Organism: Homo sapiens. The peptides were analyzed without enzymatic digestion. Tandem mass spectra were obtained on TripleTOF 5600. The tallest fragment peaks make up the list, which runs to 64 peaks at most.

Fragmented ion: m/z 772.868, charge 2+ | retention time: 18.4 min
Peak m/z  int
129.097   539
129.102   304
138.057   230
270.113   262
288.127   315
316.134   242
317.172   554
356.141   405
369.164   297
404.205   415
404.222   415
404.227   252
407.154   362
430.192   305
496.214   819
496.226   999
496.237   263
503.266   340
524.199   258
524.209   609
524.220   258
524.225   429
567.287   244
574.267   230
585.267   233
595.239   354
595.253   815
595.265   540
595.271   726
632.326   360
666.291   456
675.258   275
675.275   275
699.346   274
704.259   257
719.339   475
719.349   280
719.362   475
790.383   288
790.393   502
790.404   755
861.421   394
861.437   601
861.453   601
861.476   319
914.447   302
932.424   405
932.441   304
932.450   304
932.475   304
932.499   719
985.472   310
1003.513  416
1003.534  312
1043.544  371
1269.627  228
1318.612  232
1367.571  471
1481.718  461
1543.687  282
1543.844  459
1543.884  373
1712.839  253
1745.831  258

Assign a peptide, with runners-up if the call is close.
EPEWAAAASEVKEQ
Confidence: near certain

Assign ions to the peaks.
b3 = 356.141, y3 = 404.222, b4-H2O = 524.209, b5-H2O = 595.253, y5 = 632.326, b6-H2O = 666.291, y13-H2O(2+) = 699.346, y6 = 719.362, y7 = 790.393, y8 = 861.437, y9-H2O = 914.447, y9 = 932.475, y10-H2O = 985.472, y10 = 1003.513, b12 = 1269.627, y12 = 1318.612